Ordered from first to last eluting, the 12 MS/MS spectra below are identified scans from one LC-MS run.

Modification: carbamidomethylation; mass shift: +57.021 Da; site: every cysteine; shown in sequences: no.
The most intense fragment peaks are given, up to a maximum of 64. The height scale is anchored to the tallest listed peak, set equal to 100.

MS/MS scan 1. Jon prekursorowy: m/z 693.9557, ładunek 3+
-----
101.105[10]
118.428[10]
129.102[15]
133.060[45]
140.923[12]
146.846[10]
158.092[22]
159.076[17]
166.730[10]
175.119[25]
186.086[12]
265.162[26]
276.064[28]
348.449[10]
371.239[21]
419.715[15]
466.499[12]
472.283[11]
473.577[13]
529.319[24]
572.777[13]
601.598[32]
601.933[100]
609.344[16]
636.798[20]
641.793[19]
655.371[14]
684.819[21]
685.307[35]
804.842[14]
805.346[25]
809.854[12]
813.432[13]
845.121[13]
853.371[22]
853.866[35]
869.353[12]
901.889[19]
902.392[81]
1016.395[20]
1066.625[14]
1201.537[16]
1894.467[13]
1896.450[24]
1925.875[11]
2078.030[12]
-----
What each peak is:
- y1+ +R, 175.119
- y4+ +PTR, 529.319
- y4++, 265.162
- y7++ +GHD, 419.715
- y14++, 804.842
- y15++ +P, 853.371
- y16++ +P, 901.889
- y16+++, 601.598
- b2+ +DC, 276.064
- y1-NH3+, 158.092
- y16+++ isotope, 601.933
- y14++ isotope, 805.346
- y15++ isotope, 853.866
- y16++ isotope, 902.392
Interpretation: DCPPSFSCSSDGHDPTRR selected as M+2 (strong)
Source protein: Phospholipase A1 (AXG93_223s1230, A0A176W5H7); Position in protein: 97-114

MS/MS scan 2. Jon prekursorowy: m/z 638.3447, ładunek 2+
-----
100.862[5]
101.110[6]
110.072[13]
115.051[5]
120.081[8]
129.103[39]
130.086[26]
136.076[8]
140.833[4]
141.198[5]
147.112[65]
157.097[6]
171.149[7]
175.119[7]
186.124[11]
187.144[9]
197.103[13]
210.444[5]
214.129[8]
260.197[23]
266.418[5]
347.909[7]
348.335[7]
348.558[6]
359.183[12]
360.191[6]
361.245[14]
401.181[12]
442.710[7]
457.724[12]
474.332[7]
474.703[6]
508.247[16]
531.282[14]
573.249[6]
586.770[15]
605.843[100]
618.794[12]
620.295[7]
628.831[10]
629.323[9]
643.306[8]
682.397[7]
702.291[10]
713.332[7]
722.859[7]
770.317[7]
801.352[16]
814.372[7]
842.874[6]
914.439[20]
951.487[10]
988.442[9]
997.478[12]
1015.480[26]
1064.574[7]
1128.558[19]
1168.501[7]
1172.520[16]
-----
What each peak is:
- y1+ +K, 147.112
- y2+ +I, 260.197
- y3+ +T, 361.245
- y4+ +L, 474.332
- y9++, 531.282
- b2+ +GR, 214.129
- b5+ +PM[+15.9949]D, 573.249
- b6+ +E, 702.291
- b7+ +V, 801.352
- b7++, 401.181
- b8+ +L, 914.439
- b8++, 457.724
- b9+ +T, 1015.480
- b9++, 508.247
- b10+ +I, 1128.558
- y1-H2O+, 129.103
- y1-NH3+, 130.086
- b2-NH3+, 197.103
- b9-CH4SO+, 951.487
- b9-H2O+, 997.478
- b10-CH4SO+, 1064.574
- precursor-CH4SO++, 605.843
- precursor-H2O++, 628.831
- precursor-NH3++, 629.323
Interpretation: GRPM[+15.9949]DEVLTIK selected as M+1 (strong)
Source protein: Iron-sulfur cluster assembly protein (AXG93_4009s1160, A0A176W4R6); Position in protein: 104-114

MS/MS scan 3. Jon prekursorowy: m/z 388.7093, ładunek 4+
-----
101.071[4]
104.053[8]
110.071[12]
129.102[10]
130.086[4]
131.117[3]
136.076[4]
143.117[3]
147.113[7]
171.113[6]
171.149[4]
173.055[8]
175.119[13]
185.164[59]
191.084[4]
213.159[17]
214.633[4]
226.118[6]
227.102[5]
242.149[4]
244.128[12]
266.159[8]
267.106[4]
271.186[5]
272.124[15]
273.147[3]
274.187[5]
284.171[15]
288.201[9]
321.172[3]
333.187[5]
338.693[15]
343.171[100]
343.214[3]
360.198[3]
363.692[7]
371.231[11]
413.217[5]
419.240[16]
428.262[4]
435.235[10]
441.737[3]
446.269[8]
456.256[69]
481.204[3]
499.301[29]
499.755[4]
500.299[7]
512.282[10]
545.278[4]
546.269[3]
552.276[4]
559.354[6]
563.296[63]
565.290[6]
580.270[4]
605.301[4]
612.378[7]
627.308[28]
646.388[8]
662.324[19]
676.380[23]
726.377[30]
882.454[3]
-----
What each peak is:
- y1+ +K, 147.113
- y2+ +H, 284.171
- y3+ +E, 413.217
- y4+ +V, 512.282
- y5+ +D, 627.308
- y6+ +V, 726.377
- y6++, 363.692
- y8++ +GV, 441.737
- b3+ +RAD, 343.171
- b4+ +I, 456.256
- y1-H2O+, 129.102
- y1-NH3+, 130.086
- y2-H2O+, 266.159
- a4+, 428.262
- internal VN[+0.9840]G, 272.124
- internal DVEH, 481.204
- imm. H, 110.071
Interpretation: RADIVN[+0.9840]GVVDVEHK (strong)

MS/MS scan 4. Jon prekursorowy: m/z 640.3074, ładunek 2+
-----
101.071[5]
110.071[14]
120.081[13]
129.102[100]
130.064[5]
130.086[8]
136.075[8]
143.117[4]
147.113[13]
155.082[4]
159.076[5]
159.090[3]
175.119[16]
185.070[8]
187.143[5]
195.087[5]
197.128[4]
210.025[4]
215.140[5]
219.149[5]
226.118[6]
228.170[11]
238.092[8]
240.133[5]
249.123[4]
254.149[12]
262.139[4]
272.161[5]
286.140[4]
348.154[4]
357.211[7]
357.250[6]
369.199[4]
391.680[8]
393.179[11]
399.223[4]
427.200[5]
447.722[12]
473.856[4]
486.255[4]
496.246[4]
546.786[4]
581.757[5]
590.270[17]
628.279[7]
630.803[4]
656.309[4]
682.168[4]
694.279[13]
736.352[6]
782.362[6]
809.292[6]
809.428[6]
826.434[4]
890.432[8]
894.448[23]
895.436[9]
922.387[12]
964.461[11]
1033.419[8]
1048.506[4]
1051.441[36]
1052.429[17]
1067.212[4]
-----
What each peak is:
- y1+ +K, 147.113
- y2+ +D, 262.139
- y3+ +M, 393.179
- y5+ +WD, 694.279
- y7+ +LD, 922.387
- y8+ +E, 1051.441
- y9++ +K, 590.270
- b2+ +VK, 228.170
- b3+ +E, 357.211
- y1-H2O+, 129.102
- y1-NH3+, 130.086
- y8-H2O+, 1033.419
- y9-NH3++, 581.757
- precursor-H2O++, 630.803
- internal KELD, 486.255
- imm. W, 159.090
Interpretation: VKELDWDMDK selected as M+1 (very strong)

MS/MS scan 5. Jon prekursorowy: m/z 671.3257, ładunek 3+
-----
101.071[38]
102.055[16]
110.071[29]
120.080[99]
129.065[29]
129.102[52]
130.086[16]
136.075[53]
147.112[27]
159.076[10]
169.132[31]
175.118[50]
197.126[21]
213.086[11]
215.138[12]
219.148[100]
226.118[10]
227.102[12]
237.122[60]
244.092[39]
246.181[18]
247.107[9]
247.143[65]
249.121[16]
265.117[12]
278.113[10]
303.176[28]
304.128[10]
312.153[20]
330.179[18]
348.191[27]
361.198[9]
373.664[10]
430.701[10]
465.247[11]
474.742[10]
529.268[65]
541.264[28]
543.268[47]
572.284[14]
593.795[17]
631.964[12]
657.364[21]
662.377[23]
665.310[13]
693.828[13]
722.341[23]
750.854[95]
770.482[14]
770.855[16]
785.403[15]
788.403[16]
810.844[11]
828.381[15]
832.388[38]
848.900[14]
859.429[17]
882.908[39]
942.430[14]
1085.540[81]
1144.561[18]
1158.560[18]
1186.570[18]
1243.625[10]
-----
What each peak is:
- y1+ +R, 175.118
- y2+ +Q, 303.176
- y4+ +PE, 529.268
- y5+ +K, 657.364
- y6+ +M, 788.403
- y7+ +A, 859.429
- y9+ +PE, 1085.540
- y9++, 543.268
- y10+ +T, 1186.570
- y10++, 593.795
- y12++ +AE, 693.828
- y13++ +G, 722.341
- y14++ +G, 750.854
- y15++ +Y, 832.388
- y16++ +T, 882.908
- b2+ +VF, 247.143
- b3+ +T, 348.191
- b3-H2O+, 330.179
- a2+, 219.148
- precursor-NH3+++, 665.310
- internal GA, 129.065
- internal PE, 227.102
- internal TY-CO, 237.122
- internal TY-H2O, 247.107
- internal FT, 249.121
- internal TY, 265.117
- internal YGG, 278.113
- imm. Q, 101.071
- imm. E, 102.055
- imm. F, 120.080
- imm. Y, 136.075
Interpretation: VFTYGGAETPEAMKPEQR selected as M+1 (very strong)

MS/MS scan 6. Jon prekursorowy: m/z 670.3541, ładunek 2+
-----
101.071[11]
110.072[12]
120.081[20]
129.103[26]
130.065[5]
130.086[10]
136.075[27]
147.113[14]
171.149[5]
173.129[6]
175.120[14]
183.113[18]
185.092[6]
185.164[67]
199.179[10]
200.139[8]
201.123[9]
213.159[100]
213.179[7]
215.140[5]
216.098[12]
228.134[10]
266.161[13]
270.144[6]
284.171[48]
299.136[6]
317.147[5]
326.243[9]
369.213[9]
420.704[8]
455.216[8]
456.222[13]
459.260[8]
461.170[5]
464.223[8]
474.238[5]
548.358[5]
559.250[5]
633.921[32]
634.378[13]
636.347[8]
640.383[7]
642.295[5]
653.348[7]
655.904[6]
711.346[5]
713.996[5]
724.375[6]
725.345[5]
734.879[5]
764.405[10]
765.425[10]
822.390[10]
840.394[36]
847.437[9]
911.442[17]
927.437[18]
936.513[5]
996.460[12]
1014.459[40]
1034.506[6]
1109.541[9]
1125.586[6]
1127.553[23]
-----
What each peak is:
- y1+ +K, 147.113
- y2+ +H, 284.171
- y4+ +GN[+0.9840], 456.222
- y5+ +W, 642.295
- y7+ +PT, 840.394
- y7++, 420.704
- y8+ +S, 927.437
- y8++, 464.223
- y9+ +S, 1014.459
- y10+ +I, 1127.553
- b2+ +VL, 213.159
- b3+ +I, 326.243
- y1-H2O+, 129.103
- y1-NH3+, 130.086
- y2-H2O+, 266.161
- y6-H2O+, 725.345
- y7-H2O+, 822.390
- y8-H2O++, 455.216
- y9-H2O+, 996.460
- y10-H2O+, 1109.541
- a2+, 185.164
- internal IS-CO, 173.129
- internal IS-H2O, 183.113
- internal SP, 185.092
- internal IS, 201.123
- imm. H, 110.072
Interpretation: VLISSPTWGN[+0.9840]HK (very strong)

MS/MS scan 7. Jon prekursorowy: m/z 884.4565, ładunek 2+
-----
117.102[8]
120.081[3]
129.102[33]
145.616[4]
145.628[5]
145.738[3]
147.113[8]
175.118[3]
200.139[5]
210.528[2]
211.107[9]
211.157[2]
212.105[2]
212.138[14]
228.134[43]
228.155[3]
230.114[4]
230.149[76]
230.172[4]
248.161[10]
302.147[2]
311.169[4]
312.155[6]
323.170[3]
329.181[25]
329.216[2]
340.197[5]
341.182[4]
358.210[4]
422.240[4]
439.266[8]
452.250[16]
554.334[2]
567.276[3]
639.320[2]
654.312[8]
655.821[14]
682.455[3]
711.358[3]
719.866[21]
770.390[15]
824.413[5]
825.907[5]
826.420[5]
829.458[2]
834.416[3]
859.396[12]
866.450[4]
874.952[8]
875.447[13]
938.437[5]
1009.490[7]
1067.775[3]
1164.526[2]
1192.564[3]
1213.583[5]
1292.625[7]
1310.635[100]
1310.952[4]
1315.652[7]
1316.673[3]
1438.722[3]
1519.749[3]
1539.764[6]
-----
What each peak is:
- y1+ +K, 147.113
- y2+ +T, 248.161
- y4+ +GF, 452.250
- y5+ +D, 567.276
- y6+ +S, 654.312
- y8+ +GL, 824.413
- y10+ +AN, 1009.490
- y12+ +GF, 1213.583
- y13+ +P, 1310.635
- y13++, 655.821
- y14+ +K, 1438.722
- y14++, 719.866
- y15+ +T, 1539.764
- y15++, 770.390
- y16++ +Q, 834.416
- b2+ +VQ, 228.134
- b3+ +T, 329.181
- b5+ +KP, 554.334
- b8+ +GFA, 829.458
- b13+, 1315.652
- b15+ +GF, 1519.749
- y1-H2O+, 129.102
- y2-H2O+, 230.149
- y13-H2O+, 1292.625
- y14-NH3++, 711.358
- y16-NH3++, 825.907
- b2-NH3+, 211.107
- b3-H2O+, 311.169
- b3-NH3+, 312.155
- b4-H2O+, 439.266
- a2+, 200.139
- precursor-H2O++, 874.952
- precursor-NH3++, 875.447
- internal QT, 230.114
- internal PGF, 302.147
- internal QTK-H2O, 340.197
- internal QTK, 358.210
- imm. F, 120.081
Interpretation: VQTKPGFANGLSDGFTK selected as M+1 (very strong)
Source protein: Uncharacterized protein (AXG93_4831s1300, A0A176W8F7); Position in protein: 219-235

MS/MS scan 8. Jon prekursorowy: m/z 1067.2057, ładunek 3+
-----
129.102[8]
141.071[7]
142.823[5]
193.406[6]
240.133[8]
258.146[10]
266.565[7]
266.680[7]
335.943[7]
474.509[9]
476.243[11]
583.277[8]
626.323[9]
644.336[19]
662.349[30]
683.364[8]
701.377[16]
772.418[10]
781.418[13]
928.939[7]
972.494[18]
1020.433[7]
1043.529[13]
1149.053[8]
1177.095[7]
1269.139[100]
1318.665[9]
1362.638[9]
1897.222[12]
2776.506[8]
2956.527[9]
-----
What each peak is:
- y6+, 701.377
- y7+ +A, 772.418
- y9+ +AE, 972.494
- y10+ +A, 1043.529
- y29++, 1177.095
- y31++ +PS, 1269.139
- y32++ +V, 1318.665
- b2+ +EK, 258.146
- b4+ +FA, 476.243
- b6+ +SV, 662.349
- y1-H2O+, 129.102
- y6-H2O+, 683.364
- b2-H2O+, 240.133
- b6-H2O+, 644.336
Interpretation: EKFASVPSGGGGGIVVASGGGGGGAAAAAEAPKAEEK selected as M+1 (strong)
Source protein: Uncharacterized protein (AXG93_1130s1180, A0A176VIV8); Position in protein: 60-96

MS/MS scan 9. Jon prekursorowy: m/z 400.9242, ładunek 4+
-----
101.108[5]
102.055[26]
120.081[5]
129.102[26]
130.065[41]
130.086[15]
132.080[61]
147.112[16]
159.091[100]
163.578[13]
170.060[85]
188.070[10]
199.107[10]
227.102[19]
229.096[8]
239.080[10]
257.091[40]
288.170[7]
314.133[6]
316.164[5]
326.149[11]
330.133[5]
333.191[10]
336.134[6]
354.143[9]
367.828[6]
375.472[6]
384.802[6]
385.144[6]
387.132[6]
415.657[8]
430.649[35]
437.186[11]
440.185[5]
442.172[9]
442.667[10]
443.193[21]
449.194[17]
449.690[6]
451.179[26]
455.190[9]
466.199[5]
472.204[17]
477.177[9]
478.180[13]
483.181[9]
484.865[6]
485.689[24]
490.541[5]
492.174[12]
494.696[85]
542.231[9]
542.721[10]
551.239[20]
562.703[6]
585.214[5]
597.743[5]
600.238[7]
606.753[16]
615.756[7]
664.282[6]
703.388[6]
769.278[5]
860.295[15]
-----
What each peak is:
- y1+ +K, 147.112
- y2+ +W, 333.191
- y6++, 415.657
- y7++ +A, 451.179
- y8++ +S, 494.696
- y9++ +L, 551.239
- y10++ +E, 615.756
- y11++ +P, 664.282
- y1-H2O+, 129.102
- y1-NH3+, 130.086
- y2-NH3+, 316.164
- y7-H2O++, 442.172
- y7-NH3++, 442.667
- y8-H2O++, 485.689
- y9-H2O++, 542.231
- y9-NH3++, 542.721
- y10-H2O++, 606.753
- internal SPE, 314.133
- imm. K, 101.108
- imm. E, 102.055
- imm. W, 159.091
Interpretation: WSPELSAACEVWK plus a calcium ion in place of two protons (+37.947 Da), site not determined (strong)

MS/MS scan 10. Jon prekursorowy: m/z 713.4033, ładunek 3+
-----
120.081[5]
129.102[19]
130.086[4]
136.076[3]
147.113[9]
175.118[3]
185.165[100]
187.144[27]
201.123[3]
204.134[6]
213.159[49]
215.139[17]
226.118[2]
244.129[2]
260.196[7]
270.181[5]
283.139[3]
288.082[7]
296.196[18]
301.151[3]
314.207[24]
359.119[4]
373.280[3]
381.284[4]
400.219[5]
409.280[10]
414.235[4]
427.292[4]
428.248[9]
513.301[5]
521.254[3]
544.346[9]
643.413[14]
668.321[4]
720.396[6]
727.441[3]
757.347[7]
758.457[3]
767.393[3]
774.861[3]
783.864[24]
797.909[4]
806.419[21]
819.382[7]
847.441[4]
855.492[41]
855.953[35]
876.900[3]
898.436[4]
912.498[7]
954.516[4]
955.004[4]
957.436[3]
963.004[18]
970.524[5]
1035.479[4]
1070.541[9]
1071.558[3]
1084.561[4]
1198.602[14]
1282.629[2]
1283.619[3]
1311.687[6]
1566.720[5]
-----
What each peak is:
- y1+ +K, 147.113
- y2+ +L, 260.196
- y3+ +L, 373.280
- y3++, 187.144
- y5+ +GN, 544.346
- y6+ +V, 643.413
- y8+ +PD, 855.492
- y8++, 428.248
- y9+ +D, 970.524
- y10+ +N, 1084.561
- y11+ +N, 1198.602
- y12+ +I, 1311.687
- y13++ +K, 720.396
- y15++ +GD, 806.419
- y16++ +V, 855.953
- y17++ +I, 912.498
- b2+ +LV, 213.159
- b3+ +T, 314.207
- b4+ +I, 427.292
- y1-H2O+, 129.102
- y1-NH3+, 130.086
- y15-NH3++, 797.909
- y16-NH3++, 847.441
- b3-H2O+, 296.196
- b4-H2O+, 409.280
- a2+, 185.165
- internal VT, 201.123
- internal TI, 215.139
- internal DK, 244.129
- internal IVG, 270.181
- internal GDK, 301.151
- internal VGDK, 400.219
- internal GDKI, 414.235
Interpretation: LVTIVGDKINNDPDVGNLLK selected as M+1 (very strong)

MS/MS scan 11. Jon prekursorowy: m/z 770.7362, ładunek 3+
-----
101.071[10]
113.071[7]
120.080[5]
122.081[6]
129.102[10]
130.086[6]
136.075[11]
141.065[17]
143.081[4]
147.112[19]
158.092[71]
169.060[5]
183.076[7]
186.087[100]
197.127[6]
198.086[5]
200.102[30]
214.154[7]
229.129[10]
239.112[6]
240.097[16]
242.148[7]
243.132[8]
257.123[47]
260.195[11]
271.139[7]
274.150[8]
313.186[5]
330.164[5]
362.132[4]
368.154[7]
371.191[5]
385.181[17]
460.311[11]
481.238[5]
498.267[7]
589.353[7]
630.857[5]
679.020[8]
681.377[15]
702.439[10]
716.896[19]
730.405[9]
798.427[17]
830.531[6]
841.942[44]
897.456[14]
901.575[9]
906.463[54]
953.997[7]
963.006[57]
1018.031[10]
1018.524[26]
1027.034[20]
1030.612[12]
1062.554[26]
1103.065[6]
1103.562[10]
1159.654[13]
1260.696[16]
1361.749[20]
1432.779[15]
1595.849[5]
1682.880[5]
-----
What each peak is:
- y1+ +K, 147.112
- y2+ +I, 260.195
- y4+ +SL, 460.311
- y5+ +E, 589.353
- y6+ +I, 702.439
- y7+ +K, 830.531
- y8+ +A, 901.575
- y9+ +E, 1030.612
- y10+ +E, 1159.654
- y11+ +T, 1260.696
- y11++, 630.857
- y12+ +T, 1361.749
- y12++, 681.377
- y13+ +A, 1432.779
- y13++, 716.896
- y14+ +Y, 1595.849
- y14++, 798.427
- y15+ +S, 1682.880
- y15++, 841.942
- y16++ +E, 906.463
- y17++ +L, 963.006
- y18++ +Q, 1027.034
- y19++ +A, 1062.554
- b2+ +NA, 186.087
- b3+ +A, 257.123
- b4+ +Q, 385.181
- b5+ +L, 498.267
- y1-H2O+, 129.102
- y1-NH3+, 130.086
- y16-H2O++, 897.456
- y17-H2O++, 953.997
- y18-H2O++, 1018.031
- y18-NH3++, 1018.524
- b2-NH3+, 169.060
- b3-H2O+, 239.112
- b3-NH3+, 240.097
- b4-NH3+, 368.154
- b5-NH3+, 481.238
- a2+, 158.092
- a3+, 229.129
- internal AA, 143.081
- internal AQ, 200.102
- internal QL-CO, 214.154
- internal QL, 242.148
- internal LE, 243.132
- internal AAQ, 271.139
- internal AQL, 313.186
- internal LES, 330.164
- internal QLE, 371.191
- imm. Q, 101.071
- imm. Y, 136.075
Interpretation: NAAQLESYATTEEAKIESLIK selected as M+1 (very strong)

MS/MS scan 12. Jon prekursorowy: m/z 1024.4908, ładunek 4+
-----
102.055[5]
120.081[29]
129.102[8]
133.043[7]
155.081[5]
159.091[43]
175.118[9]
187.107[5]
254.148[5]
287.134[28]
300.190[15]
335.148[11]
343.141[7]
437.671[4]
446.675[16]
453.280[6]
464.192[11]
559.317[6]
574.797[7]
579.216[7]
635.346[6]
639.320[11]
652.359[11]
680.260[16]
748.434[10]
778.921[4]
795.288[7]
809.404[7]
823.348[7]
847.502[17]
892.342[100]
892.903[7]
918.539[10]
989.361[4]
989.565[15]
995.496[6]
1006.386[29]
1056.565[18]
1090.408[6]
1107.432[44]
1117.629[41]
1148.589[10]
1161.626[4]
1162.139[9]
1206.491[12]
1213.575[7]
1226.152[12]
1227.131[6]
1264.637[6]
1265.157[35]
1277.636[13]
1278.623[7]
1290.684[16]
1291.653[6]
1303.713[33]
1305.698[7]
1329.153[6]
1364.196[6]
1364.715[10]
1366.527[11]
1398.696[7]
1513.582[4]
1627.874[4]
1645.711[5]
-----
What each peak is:
- y1+ +R, 175.118
- y2+ +C, 335.148
- y3+ +E, 464.192
- y4+ +D, 579.216
- y5+ +T, 680.260
- y6+ +D, 795.288
- y7+ +P, 892.342
- y7++, 446.675
- y8+ +N, 1006.386
- y9+ +T, 1107.432
- y10+ +V, 1206.491
- y11+ +C, 1366.527
- y12+ +F, 1513.582
- b6+, 635.346
- b7+ +L, 748.434
- b8+ +V, 847.502
- b9+ +A, 918.539
- b10+ +A, 989.565
- b11+ +Q, 1117.629
- b11++, 559.317
- b12+ +W, 1303.713
- b12++, 652.359
- b15++ +PGV, 778.921
- b16+ +A, 1627.874
- b21++, 1056.565
- b23++ +PL, 1161.626
- b24++ +E, 1226.152
- b25++ +E, 1290.684
- b26++ +F, 1364.196
- y7-H2O++, 437.671
- y8-NH3+, 989.361
- y9-NH3+, 1090.408
- internal PG, 155.081
- internal PGV, 254.148
- internal PGVAK, 453.280
- imm. E, 102.055
- imm. F, 120.081
- imm. C(cam), 133.043
- imm. W, 159.091
Interpretation: VVDLAHLVAAQWPGVAKPSGDPLEEFCVTNPDTDECR selected as M+2 (very strong)
Source protein: Glyceraldehyde-3-phosphate dehydrogenase (AXG93_812s1060, A0A176VZ06); Position in protein: 417-453

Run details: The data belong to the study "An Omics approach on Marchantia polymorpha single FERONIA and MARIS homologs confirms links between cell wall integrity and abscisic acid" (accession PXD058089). The sample was obtained from Marchantia polymorpha. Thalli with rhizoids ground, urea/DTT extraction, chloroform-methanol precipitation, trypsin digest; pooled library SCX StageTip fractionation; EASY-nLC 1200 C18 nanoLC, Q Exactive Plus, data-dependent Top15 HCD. Sample conditions: run type: fraction series; material: thallus with rhizoids; pooled conditions: Tak-1, Tak-2, Mpfer-1, Mpmri-1; extract: strong cation exchange fractionation; fraction: SCX fraction 8. Digestion: trypsin. Instrument: Q Exactive Plus, HCD.